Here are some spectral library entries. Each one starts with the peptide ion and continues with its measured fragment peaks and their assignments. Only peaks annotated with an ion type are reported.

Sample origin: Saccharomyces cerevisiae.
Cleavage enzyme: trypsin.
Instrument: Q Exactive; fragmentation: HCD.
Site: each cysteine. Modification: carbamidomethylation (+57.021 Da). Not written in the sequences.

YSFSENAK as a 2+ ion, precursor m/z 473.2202
84.082   6 immonium K-17
120.081   20 immonium F
129.103   8 y1-18
130.086   3 y1-17
136.076   100 immonium Y
147.113   6 y1
218.150   4 y2
223.108   29 a2
233.093   3 b2-18
251.103   14 b2
332.196   5 y3
461.236   4 y4
548.268   20 y5
695.336   27 y6
764.354   3 y7-18
782.368   23 y7
Confidence: confident, 99%